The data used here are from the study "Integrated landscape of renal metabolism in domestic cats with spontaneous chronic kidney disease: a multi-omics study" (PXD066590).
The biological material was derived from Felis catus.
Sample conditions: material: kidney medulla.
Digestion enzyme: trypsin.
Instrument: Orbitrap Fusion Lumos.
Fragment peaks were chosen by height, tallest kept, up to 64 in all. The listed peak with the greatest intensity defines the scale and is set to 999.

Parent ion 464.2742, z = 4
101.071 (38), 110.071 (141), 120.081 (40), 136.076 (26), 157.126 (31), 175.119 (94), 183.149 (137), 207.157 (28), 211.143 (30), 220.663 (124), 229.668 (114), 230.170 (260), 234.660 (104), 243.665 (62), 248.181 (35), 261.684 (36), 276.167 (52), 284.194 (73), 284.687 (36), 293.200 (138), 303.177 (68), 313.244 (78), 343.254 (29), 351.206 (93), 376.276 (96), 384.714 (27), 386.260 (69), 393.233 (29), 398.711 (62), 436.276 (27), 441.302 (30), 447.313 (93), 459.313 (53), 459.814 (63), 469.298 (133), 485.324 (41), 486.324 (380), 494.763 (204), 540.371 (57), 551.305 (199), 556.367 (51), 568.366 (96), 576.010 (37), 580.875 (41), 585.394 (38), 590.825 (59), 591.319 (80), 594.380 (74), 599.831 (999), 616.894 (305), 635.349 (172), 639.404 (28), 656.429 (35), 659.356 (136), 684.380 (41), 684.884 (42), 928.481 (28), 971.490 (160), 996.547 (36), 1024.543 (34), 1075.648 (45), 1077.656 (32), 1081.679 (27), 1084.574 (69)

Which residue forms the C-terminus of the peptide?
Arginine, symbol R.

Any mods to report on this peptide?
Yes. Present: a TMT 6/10/11-plex tag on K2.

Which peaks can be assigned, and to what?
y1 at 175.12, y3 at 303.18, y6++ at 351.21, y9++ at 494.76, y10++ at 551.31, y11++ at 599.83, y12++ at 635.35, y13++ at 684.88, y14+++ at 576.01, b2 at 486.32, b2++ at 243.67, b3 at 585.39, b3++ at 293.20, b4 at 656.43, y6-NH3 at 684.38, y9-NH3 at 971.49, y10-NH3 at 1084.57, y11-H2O++ at 590.83, y11-NH3++ at 591.32, b2-NH3 at 469.30, b2-H2O++ at 234.66, b3-NH3 at 568.37, b3-H2O++ at 284.19, b3-NH3++ at 284.69, b4-NH3 at 639.40, a1 at 101.07, internal-PL-CO at 183.15, internal-PL at 211.14, cleaved tag at 230.17

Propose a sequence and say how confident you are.
  QK(tmt)VAPLGTELREGAR (very strong, 99%)

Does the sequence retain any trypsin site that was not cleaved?
missed=2; after K2 and R11.

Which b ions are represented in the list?
b2, b3 and b4.

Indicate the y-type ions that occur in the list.
y1, y3, y6, y9, y10, y11, y12, y13 and y14.